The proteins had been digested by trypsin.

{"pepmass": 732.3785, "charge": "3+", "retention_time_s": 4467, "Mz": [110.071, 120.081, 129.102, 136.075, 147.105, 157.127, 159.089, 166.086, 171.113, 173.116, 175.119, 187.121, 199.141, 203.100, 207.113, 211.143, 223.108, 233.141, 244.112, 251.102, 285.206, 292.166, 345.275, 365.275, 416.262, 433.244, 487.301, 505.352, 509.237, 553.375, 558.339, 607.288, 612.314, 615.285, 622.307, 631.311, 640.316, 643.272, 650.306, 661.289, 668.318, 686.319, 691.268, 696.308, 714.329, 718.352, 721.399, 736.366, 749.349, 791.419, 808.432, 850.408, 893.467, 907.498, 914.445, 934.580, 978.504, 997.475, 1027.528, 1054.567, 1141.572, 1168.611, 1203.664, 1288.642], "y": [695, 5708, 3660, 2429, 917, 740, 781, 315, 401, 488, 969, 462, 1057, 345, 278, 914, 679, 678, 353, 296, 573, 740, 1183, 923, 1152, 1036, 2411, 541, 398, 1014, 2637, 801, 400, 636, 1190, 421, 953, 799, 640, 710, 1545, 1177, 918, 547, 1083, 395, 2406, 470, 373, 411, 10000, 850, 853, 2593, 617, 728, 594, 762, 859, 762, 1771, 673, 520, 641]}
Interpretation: YKPYGGTFLNFVSYAAGALR
Certainty: 99%
Runners-up: none close
Modified residues: none
Molecular formula: C105H151N25O27
Calculated mass: 2194.1211 Da
Intensity explained: 51%
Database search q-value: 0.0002
Observed mass: 2194.114 Da
Cleavage: one end was not made by the enzyme
Peaks accounted for: Imm-F (120.081), Imm-Y (136.075), y1 (175.119), SY-CO internal (223.108), SY internal (251.102), b2 (292.166), y4 (416.262), y5 (487.301), y6 (558.339), y7 (721.399), y8 (808.432), y9 (907.498), b8 (914.445), b9 (1027.528), y10 (1054.567), b10 (1141.572), y11 (1168.611), b11 (1288.642)